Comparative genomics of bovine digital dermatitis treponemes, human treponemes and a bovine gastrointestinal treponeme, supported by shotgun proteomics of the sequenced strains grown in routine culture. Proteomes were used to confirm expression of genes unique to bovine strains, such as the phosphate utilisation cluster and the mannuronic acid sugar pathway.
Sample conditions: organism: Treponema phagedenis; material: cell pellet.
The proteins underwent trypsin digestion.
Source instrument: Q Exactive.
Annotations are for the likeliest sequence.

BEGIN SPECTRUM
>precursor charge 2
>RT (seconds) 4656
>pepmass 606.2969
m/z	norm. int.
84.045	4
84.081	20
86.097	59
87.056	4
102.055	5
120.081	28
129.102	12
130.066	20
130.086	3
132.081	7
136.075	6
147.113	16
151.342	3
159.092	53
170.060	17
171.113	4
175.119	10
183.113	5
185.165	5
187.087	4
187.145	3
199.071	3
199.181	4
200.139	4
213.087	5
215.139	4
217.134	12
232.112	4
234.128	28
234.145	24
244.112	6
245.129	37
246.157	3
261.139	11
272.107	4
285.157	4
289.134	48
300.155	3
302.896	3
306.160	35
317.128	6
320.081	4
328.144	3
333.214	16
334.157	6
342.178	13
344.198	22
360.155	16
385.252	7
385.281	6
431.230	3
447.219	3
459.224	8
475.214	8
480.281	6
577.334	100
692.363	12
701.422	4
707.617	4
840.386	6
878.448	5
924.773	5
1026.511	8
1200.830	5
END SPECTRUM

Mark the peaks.
147.11 y1+, 234.15 y2+, 333.21 y3+, 480.28 y4+, 577.33 y5+, 692.36 y6+, 878.45 y7+, 334.16 b2+, 129.10 y1-H2O+, 130.09 y1-NH3+, 306.16 a2+, 344.20 int(PFV), 360.16 int(DPF), 431.23 int(PFVS), 459.22 int(DPFV), 84.08 Imm-K-NH3, 120.08 Imm-F, 159.09 Imm-W

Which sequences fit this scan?
1. WFWDPFVSK | 99%

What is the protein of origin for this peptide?
LPS-assembly protein LptD (FUT82_16945, A0AAE6IWV9, Treponema phagedenis), residues 860 to 868; number of other genes with the same peptide: 1.

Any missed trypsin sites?
Missed sites: 0.

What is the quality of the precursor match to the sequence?
The deviation from the calculated m/z of 606.2978 is -1.6 ppm.